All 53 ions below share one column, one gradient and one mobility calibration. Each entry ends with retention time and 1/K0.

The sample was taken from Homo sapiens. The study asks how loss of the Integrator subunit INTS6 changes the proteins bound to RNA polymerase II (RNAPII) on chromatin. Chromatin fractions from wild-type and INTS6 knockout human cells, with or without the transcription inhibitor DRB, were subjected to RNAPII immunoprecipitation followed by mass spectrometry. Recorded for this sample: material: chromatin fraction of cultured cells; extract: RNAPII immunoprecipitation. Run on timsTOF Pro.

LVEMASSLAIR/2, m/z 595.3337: 26.9 min, 1/K0 0.888
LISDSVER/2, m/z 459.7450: 12.7 min, 1/K0 0.789
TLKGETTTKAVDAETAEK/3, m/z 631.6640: 9.7 min, 1/K0 0.892
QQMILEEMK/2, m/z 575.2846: 23.3 min, 1/K0 0.891
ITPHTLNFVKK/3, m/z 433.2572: 14.9 min, 1/K0 0.729
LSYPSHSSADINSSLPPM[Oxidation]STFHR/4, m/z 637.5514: 20.4 min, 1/K0 0.884
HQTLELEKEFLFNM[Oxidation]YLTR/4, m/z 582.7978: 33.8 min, 1/K0 0.837
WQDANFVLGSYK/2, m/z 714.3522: 30.2 min, 1/K0 0.970
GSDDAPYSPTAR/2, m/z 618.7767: 11.8 min, 1/K0 0.878
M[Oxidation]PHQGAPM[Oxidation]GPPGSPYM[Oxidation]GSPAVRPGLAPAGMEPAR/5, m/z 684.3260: 29.8 min, 1/K0 0.917
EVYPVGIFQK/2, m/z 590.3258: 29.0 min, 1/K0 0.877
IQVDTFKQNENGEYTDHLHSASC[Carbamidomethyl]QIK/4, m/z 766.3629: 18.4 min, 1/K0 0.925
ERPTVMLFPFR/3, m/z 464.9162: 33.0 min, 1/K0 0.769
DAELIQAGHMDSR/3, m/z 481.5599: 16.6 min, 1/K0 0.781
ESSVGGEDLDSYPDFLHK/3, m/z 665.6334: 27.8 min, 1/K0 0.877
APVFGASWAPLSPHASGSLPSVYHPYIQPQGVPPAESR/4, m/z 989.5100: 34.3 min, 1/K0 1.075
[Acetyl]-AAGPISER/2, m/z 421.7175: 15.5 min, 1/K0 0.777
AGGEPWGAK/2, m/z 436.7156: 12.8 min, 1/K0 0.732
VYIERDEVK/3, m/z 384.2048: 11.4 min, 1/K0 0.708
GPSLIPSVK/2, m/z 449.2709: 22.7 min, 1/K0 0.772
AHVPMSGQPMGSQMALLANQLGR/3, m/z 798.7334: 32.3 min, 1/K0 0.931
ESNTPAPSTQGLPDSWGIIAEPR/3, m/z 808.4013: 34.1 min, 1/K0 1.008
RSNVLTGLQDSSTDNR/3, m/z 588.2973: 15.9 min, 1/K0 0.790
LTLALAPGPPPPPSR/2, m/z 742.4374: 29.0 min, 1/K0 0.985
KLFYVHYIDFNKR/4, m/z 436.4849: 23.8 min, 1/K0 0.759
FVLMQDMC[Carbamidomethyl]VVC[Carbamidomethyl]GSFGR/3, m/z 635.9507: 38.4 min, 1/K0 0.863
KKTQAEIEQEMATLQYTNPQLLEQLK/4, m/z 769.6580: 32.7 min, 1/K0 0.956
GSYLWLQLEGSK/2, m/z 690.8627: 34.2 min, 1/K0 0.966
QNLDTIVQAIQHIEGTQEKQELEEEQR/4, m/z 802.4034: 38.2 min, 1/K0 0.917
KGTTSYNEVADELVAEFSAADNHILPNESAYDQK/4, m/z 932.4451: 41.7 min, 1/K0 1.054
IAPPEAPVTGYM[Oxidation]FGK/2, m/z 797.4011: 26.5 min, 1/K0 1.016
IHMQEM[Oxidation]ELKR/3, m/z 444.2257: 9.6 min, 1/K0 0.746
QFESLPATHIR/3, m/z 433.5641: 18.5 min, 1/K0 0.766
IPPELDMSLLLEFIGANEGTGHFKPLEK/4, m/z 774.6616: 42.8 min, 1/K0 0.953
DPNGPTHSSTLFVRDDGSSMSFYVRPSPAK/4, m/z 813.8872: 25.7 min, 1/K0 1.010
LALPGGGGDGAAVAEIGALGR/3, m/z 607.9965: 33.9 min, 1/K0 0.910
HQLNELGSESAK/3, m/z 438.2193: 10.1 min, 1/K0 0.756
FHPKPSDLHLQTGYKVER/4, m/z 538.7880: 16.2 min, 1/K0 0.844
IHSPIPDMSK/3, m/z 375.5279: 17.2 min, 1/K0 0.690
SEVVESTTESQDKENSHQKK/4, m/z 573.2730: 5.5 min, 1/K0 0.769
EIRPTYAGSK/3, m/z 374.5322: 8.9 min, 1/K0 0.736
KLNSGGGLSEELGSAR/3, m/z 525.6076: 16.4 min, 1/K0 0.798
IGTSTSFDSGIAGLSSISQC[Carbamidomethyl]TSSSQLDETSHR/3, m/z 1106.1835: 30.6 min, 1/K0 1.027
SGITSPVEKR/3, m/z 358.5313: 9.4 min, 1/K0 0.692
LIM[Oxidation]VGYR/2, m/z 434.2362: 26.8 min, 1/K0 0.780
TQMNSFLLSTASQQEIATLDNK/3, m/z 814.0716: 35.5 min, 1/K0 0.930
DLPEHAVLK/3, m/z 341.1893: 15.6 min, 1/K0 0.704
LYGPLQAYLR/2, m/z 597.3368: 33.3 min, 1/K0 0.899
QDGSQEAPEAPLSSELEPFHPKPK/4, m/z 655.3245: 24.4 min, 1/K0 0.892
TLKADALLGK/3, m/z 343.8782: 17.8 min, 1/K0 0.712
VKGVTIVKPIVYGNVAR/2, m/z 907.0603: 21.0 min, 1/K0 1.150
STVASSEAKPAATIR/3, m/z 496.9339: 10.3 min, 1/K0 0.800
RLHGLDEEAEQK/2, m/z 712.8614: 9.1 min, 1/K0 0.972